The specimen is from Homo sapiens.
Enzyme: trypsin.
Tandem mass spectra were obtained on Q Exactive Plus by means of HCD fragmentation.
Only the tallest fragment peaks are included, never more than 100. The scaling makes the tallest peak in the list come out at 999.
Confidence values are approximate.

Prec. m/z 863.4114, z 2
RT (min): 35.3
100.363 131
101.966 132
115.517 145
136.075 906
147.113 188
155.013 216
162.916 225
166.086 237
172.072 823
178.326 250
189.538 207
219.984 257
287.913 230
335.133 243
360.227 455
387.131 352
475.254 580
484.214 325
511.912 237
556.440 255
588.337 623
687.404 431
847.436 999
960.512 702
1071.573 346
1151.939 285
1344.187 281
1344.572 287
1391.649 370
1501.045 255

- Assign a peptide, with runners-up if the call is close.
  GNYSTDQLC[Carbamidomethyl]VLDNVK, secure

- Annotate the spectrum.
  147.113: y1
360.227: y3
475.254: y4
588.337: y5
687.404: y6
847.436: y7
960.512: y8
172.072: b2
335.133: b3
136.075: immonium Y

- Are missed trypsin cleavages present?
  None were missed.

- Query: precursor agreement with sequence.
  The m/z calculates to 863.4093, so the error is +2.5 ppm.

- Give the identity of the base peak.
  The annotation at m/z 847.436 is y7, which stands for the last 7 residues (CVLDNVK), charge 1+.

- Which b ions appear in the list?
  b2 and b3.